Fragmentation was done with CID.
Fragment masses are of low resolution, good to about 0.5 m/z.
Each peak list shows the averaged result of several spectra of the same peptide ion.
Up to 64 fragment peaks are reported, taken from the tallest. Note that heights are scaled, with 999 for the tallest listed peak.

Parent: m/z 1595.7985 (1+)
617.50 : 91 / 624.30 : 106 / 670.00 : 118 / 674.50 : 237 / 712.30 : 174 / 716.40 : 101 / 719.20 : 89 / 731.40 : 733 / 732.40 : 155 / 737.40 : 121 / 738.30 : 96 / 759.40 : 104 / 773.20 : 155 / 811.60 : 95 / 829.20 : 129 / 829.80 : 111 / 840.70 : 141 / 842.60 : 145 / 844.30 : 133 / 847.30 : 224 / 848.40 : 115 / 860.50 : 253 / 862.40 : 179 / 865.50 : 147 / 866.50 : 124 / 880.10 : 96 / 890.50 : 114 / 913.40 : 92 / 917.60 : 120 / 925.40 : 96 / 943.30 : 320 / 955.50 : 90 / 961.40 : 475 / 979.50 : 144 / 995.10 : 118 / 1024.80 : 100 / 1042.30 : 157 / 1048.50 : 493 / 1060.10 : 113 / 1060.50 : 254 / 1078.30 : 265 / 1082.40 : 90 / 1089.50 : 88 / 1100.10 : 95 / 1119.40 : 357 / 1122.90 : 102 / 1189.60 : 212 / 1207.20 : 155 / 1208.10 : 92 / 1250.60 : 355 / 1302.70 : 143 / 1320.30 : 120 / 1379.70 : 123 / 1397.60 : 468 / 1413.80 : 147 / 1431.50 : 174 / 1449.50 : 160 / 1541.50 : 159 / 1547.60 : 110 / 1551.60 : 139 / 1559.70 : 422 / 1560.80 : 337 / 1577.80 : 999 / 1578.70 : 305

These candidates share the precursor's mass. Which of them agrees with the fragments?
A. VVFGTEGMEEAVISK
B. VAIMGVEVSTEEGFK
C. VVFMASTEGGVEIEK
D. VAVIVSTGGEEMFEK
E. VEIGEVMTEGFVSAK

Option: C; peptide: VVFMASTEGGVEIEK. Count the b and y ions that match: 3 for A, 2 for B, 15 for C, 5 for D and 2 for E.

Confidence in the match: 99%
Fragment annotation: 731.40: y7; 732.40: y7 13C; 847.30: b8-H2O; 848.40: b8-H2O 13C; 860.50: y8; 865.50: b8; 943.30: y9-H2O; 961.40: y9 or b10-H2O; 979.50: b10; 1048.50: y10; 1060.50: b11-H2O; 1119.40: y11; 1189.60: b12-H2O; 1250.60: y12; 1302.70: b13-H2O; 1397.60: y13; 1431.50: b14-H2O; 1449.50: b14; 1577.80: precursor-H2O